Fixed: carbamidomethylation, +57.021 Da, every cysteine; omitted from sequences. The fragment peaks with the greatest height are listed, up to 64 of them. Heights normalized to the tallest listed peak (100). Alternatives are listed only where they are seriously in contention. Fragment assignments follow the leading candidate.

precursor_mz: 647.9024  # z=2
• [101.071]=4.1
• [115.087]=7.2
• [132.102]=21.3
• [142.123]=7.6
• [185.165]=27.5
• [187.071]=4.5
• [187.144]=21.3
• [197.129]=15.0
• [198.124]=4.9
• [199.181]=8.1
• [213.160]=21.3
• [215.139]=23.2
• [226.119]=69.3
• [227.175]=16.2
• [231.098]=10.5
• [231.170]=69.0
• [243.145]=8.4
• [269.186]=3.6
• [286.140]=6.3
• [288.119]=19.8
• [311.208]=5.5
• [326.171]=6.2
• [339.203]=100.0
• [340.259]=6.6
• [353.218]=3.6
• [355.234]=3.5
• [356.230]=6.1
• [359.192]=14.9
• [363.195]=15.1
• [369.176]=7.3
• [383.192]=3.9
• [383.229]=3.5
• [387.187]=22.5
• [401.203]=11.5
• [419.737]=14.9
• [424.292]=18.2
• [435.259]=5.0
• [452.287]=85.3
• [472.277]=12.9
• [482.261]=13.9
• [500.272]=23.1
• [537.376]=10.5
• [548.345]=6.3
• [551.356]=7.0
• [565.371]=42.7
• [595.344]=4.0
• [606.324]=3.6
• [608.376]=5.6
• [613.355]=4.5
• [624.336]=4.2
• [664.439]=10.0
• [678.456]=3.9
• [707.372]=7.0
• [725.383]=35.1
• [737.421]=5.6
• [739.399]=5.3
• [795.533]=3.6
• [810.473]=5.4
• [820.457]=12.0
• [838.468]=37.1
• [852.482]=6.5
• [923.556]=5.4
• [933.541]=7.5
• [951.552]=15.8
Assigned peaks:
132.102	y1 +L
231.170	y2 +V
795.533	y7
215.139	b2 +IT
401.203	b4 +EG
500.272	b5 +V
725.383	b7 +PQ
838.468	b8 +L
951.552	b9 +L
213.160	y2-H2O
197.129	b2-H2O
326.171	b3-H2O
383.192	b4-H2O
482.261	b5-H2O
707.372	b7-H2O
820.457	b8-H2O
933.541	b9-H2O
187.144	a2
472.277	a5
810.473	a8
923.556	a9
286.140	internal EGV
288.119	internal TEG
339.203	internal PQL
340.259	internal LLI
355.234	internal QLL
387.187	internal TEGV
452.287	internal PQLL
565.371	internal PQLLI
664.439	internal PQLLIV
101.071	immonium Q
Peptide: ITEGVPQLLIVL (0.99)
Theoretical neutral mass: 1293.7908 Da; Cleavages seen: 8 of 11; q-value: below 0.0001; Source protein: Collagen alpha-3(VI) chain (COL6A3, P12111); Neutral mass: 1293.790 Da; Order not fixed by the main ion series: I1-T2, E3-G4, P6-Q7

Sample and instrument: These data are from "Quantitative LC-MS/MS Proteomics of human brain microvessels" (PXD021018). organism=Homo sapiens. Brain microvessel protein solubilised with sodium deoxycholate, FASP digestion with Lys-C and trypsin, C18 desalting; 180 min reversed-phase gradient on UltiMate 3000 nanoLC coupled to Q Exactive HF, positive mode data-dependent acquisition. The digesting enzyme was trypsin. Spectra were recorded on Q Exactive HF using HCD fragmentation.